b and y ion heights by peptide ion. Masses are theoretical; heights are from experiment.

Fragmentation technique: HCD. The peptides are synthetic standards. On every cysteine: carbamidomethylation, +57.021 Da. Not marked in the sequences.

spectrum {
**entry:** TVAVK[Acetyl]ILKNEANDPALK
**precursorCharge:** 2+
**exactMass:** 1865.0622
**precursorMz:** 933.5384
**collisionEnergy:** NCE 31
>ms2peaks
(147.113, 8) y1+
(201.123, 23) b2+
(260.197, 17) y2+
(272.160, 29) b3+
(371.229, 12) b4+
(428.287, 100) y4+
(541.334, 21) b5+
(654.419, 6) b6+
(728.394, 5) y7+
(833.480, 13) y15++
(971.479, 22) y9+
(1099.574, 20) y10+
(1212.658, 21) y11+
(1325.742, 19) y12+
(1438.790, 20) b13+
(1495.848, 13) y13+
}

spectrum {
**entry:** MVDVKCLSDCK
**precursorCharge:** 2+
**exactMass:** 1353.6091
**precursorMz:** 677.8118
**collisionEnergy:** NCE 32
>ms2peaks
(147.113, 22) y1+
(231.116, 27) b2+
(307.143, 100) y2+
(346.143, 88) b3+
(422.170, 7) y3+
(445.212, 9) b4+
(455.710, 15) y7++
(505.244, 26) y8++
(509.202, 25) y4+
(562.757, 37) y9++
(612.292, 24) y10++
(622.286, 20) y5+
(733.337, 13) b6+
(782.317, 73) y6+
(910.412, 67) y7+
(1009.481, 23) y8+
(1048.480, 24) b9+
(1124.507, 77) y9+
(1223.576, 10) y10+
}

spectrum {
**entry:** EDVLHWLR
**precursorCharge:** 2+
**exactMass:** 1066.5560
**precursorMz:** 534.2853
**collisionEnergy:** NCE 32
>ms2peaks
(175.119, 21) y1+
(245.077, 48) b2+
(288.203, 17) y2+
(306.174, 55) y4++
(344.145, 25) b3+
(362.716, 24) y5++
(412.250, 18) y6++
(469.764, 13) y7++
(474.282, 69) y3+
(594.288, 9) b5+
(611.341, 100) y4+
(724.425, 46) y5+
(780.367, 3) b6+
(823.494, 12) y6+
(893.452, 2) b7+
(938.521, 4) y7+
}

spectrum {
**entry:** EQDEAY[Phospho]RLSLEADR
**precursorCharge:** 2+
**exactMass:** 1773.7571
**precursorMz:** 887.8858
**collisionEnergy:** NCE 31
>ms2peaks
(175.119, 100) y1+
(290.146, 6) y2+
(361.183, 46) y3+
(490.226, 20) y4+
(601.782, 6) y9++
(603.310, 8) y5+
(637.300, 28) y10++
(690.342, 32) y6+
(701.822, 76) y11++
(759.335, 32) y12++
(803.426, 18) y7+
(1414.589, 10) b11+
(1600.653, 24) b13+
}

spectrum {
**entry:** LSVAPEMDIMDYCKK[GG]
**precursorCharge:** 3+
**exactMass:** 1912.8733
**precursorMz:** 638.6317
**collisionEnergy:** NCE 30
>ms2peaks
(201.123, 32) b2+
(261.156, 19) y1+
(300.192, 13) b3+
(356.676, 3) y4++
(371.229, 14) b4+
(389.251, 17) y2+
(414.189, 1) y5++
(479.710, 4) y6++
(549.281, 25) y3+
(597.324, 3) b6+
(659.285, 4) y9++
(712.345, 31) y4+
(728.365, 1) b7+
(772.333, 100) y11++
(807.852, 34) y12++
(827.372, 45) y5+
(843.392, 14) b8+
(857.386, 4) y13++
(900.902, 4) y14++
(956.476, 3) b9+
(958.412, 45) y6+
(1071.496, 12) y7+
(1186.523, 13) y8+
(1317.564, 11) y9+
(1446.606, 3) y10+
(1543.659, 3) y11+
}

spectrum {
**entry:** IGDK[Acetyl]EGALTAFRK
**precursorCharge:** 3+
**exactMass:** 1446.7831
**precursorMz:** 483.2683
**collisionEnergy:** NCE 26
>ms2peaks
(147.113, 2) y1+
(171.113, 4) b2+
(261.163, 2) y4++
(286.140, 2) b3+
(303.214, 1) y2+
(311.687, 10) y5++
(321.658, 1) b6++
(357.177, 2) b7++
(368.229, 6) y6++
(403.748, 1) y7++
(432.259, 4) y8++
(450.282, 8) y3+
(456.245, 1) b4+
(464.243, 3) b9++
(496.780, 4) y9++
(521.319, 16) y4+
(581.833, 11) y10++
(585.288, 2) b5+
(622.367, 31) y5+
(639.346, 21) y11++
(642.309, 6) b6+
(667.857, 100) y12++
(713.346, 16) b7+
(735.451, 7) y6+
(806.488, 1) y7+
(826.430, 3) b8+
(863.510, 6) y8+
(992.552, 3) y9+
}

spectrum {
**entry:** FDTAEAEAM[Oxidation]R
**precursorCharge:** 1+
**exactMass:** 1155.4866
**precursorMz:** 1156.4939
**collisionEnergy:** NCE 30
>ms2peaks
(175.119, 81) y1+
(263.103, 8) b2+
(322.154, 8) y2+
(364.150, 12) b3+
(393.191, 31) y3+
(435.187, 12) b4+
(564.230, 27) b5+
(593.271, 35) y5+
(635.267, 35) b6+
(764.310, 31) b7+
(793.351, 8) y7+
(835.347, 35) b8+
(894.399, 100) y8+
}

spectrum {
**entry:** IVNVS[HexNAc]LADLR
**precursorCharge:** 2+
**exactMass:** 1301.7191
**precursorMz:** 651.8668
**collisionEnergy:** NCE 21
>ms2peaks
(175.119, 14) y1+
(213.160, 100) b2+
(288.203, 55) y2+
(327.203, 63) b3+
(403.230, 21) y3+
(426.271, 69) b4+
(474.267, 40) y4+
(545.791, 17) y8++
(587.351, 30) y5+
(595.325, 18) y9++
(877.463, 56) y6+
(976.531, 21) y7+
(1090.574, 82) y8+
}

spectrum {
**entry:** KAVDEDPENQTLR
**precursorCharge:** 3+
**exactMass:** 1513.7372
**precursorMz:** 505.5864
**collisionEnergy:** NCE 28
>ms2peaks
(175.119, 10) y1+
(200.139, 2) b2+
(259.158, 2) y4++
(288.203, 10) y2+
(299.208, 10) b3+
(316.180, 8) y5++
(329.656, 2) b6++
(378.182, 9) b7++
(389.251, 33) y3+
(414.235, 9) b4+
(429.227, 35) y7++
(442.703, 4) b8++
(499.725, 3) b9++
(517.309, 27) y4+
(543.277, 19) b5+
(563.754, 2) b10++
(631.352, 69) y5+
(658.304, 100) b6+
(755.357, 10) b7+
(760.395, 11) y6+
(857.448, 8) y7+
(884.400, 20) b8+
(998.443, 2) b9+
}

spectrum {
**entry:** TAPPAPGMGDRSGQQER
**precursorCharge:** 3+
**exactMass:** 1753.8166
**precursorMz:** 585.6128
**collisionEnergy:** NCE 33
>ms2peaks
(173.092, 5) b2+
(175.119, 5) y1+
(430.720, 5) y7++
(582.265, 1) y10++
(610.775, 6) y11++
(659.302, 53) y12++
(694.820, 21) y13++
(704.332, 2) y6+
(743.347, 100) y14++
(791.873, 30) y15++
(860.433, 2) y7+
}

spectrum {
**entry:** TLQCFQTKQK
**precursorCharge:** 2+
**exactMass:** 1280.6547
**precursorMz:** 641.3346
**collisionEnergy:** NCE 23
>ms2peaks
(147.113, 17) y1+
(215.139, 21) b2+
(275.171, 13) y2+
(343.198, 11) b3+
(403.266, 7) y3+
(470.239, 2) y7++
(503.228, 2) b4+
(504.314, 13) y4+
(534.269, 100) y8++
(568.282, 3) b9++
(590.811, 20) y9++
(632.373, 19) y5+
(778.355, 3) b6+
(779.441, 16) y6+
(879.403, 6) b7+
(939.472, 46) y7+
(1007.498, 9) b8+
(1067.530, 40) y8+
(1135.556, 13) b9+
}